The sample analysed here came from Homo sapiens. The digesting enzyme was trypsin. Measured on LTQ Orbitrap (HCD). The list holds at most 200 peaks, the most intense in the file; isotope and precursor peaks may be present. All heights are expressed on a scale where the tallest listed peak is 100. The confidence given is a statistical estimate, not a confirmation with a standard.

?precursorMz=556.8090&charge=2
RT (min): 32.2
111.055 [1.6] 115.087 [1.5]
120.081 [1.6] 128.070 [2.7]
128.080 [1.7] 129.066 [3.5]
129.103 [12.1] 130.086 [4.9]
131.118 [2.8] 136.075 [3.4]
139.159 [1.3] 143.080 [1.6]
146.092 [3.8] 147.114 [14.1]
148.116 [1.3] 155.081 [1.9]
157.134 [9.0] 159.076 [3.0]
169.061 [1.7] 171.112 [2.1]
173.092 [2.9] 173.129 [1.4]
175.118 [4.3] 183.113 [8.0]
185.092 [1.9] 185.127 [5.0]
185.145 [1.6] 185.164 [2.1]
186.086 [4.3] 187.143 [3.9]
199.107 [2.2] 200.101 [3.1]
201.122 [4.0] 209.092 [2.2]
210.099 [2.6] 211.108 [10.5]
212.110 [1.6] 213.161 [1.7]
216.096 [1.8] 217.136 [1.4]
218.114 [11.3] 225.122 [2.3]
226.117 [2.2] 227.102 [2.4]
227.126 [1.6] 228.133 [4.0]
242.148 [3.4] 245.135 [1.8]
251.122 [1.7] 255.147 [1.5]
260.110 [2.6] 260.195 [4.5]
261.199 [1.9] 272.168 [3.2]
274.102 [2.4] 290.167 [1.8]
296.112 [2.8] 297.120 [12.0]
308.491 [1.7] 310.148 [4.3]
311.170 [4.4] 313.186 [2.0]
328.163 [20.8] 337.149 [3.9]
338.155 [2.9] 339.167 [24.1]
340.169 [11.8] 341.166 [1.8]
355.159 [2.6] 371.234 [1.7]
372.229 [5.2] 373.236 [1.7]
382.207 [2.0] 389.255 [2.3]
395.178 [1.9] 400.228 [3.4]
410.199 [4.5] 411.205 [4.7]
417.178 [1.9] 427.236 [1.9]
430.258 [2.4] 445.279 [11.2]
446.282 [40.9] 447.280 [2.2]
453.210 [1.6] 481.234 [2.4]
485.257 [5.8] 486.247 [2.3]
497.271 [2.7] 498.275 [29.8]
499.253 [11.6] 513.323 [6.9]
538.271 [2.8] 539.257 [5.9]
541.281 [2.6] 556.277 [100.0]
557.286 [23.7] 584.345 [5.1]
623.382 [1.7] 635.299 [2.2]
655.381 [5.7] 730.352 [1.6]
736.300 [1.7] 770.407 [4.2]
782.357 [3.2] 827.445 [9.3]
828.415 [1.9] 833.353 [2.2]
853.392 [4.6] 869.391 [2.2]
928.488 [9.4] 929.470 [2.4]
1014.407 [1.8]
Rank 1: ALTGDAAIQPR [90%]
Chemical formula: C47H81N15O16
Taxon: Homo sapiens
Precursor neutral mass: 1111.603 Da
Interpreted peaks: 157.13 a2, 175.12 y1, 185.13 b2, 255.15 y2-NH3, 272.17 y2, 400.23 y3, 513.32 y4, 584.35 y5, 655.38 y6, 770.41 y7, 827.45 y8, 928.49 y9